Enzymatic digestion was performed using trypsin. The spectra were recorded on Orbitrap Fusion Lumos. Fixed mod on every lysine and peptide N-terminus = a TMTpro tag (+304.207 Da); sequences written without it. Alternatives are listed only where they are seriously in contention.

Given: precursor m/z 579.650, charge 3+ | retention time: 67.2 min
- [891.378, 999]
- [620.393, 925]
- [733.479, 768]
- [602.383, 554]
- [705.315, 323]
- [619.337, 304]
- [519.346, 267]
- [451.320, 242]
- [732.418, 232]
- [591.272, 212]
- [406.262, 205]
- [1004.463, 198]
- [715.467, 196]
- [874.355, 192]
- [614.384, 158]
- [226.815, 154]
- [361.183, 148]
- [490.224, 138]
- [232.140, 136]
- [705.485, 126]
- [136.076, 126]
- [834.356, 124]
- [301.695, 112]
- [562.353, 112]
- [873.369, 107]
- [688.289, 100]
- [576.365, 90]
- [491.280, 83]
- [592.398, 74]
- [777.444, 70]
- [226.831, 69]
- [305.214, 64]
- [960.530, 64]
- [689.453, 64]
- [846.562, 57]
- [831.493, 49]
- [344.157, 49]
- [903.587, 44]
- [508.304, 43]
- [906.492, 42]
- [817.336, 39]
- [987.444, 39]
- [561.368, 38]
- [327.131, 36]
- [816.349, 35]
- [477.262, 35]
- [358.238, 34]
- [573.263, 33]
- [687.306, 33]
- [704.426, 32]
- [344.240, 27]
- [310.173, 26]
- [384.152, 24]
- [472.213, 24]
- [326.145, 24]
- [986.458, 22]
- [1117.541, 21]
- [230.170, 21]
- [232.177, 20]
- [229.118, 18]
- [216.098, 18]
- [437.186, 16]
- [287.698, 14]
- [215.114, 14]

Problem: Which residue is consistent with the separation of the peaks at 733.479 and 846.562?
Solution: The gap comes to 113.083. The residue that fits is leucine or isoleucine (L/I), residue mass 113.084.

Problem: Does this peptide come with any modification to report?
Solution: No.

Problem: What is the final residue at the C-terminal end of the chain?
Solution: Arginine (R)

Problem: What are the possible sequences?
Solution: TLTLLGENTEEGR
Probability: 0.99

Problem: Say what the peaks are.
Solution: 215.114: y(2)-NH3, 216.098: internal NT, 232.140: y(2), 305.214: cleaved tag, 344.157: y(3)-NH3, 361.183: y(3), 406.262: b(1), 437.186: y(8)-H2O^2, 472.213: y(4)-H2O, 490.224: y(4), 519.346: b(2), 573.263: y(5)-H2O, 591.272: y(5), 592.398: a(3), 602.383: b(3)-H2O, 620.393: b(3), 687.306: y(6)-H2O, 688.289: y(6)-NH3, 705.315: y(6), 705.485: a(4), 715.467: b(4)-H2O, 733.479: b(4), 816.349: y(7)-H2O, 817.336: y(7)-NH3, 834.356: y(7), 846.562: b(5), 873.369: y(8)-H2O, 874.355: y(8)-NH3, 891.378: y(8), 903.587: b(6), 986.458: y(9)-H2O, 987.444: y(9)-NH3, 1004.463: y(9), 1117.541: y(10)

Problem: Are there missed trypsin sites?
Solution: No.